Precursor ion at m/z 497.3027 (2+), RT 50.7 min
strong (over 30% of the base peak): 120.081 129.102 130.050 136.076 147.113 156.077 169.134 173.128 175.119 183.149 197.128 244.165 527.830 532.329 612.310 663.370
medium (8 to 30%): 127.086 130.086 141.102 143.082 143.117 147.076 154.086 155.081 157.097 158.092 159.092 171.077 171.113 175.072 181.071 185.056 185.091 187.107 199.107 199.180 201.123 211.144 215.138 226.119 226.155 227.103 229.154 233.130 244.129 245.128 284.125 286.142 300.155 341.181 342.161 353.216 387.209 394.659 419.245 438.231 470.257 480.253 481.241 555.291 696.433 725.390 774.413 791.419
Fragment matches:
ion	m/z
y1 +K	147.113
y2 +P	244.165
y4 +PE	470.257
y6 +LL	696.433
b2 +TP	199.107
y1-H2O	129.102
y1-NH3	130.086
y2-H2O	226.155
a2	171.113
Putative peptide: TPVLLPEPK (0.90)
Error: +0.2 ppm | Intensity explained: 19% | Cleavages seen: 5 of 8 | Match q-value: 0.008 | Source protein: RCC1-like domain-containing protein (SEUCBS140593_010583, A0ABP0D5F9) | Protein positions: 365-373 | Residues the ladder does not order: T1-P2, P6-E7

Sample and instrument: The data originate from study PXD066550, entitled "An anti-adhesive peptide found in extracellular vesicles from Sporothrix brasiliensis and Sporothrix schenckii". Species of origin: Sporothrix sp. The proteins underwent trypsin digestion. Fragment spectra were generated by HCD and measured on Orbitrap Exploris 480.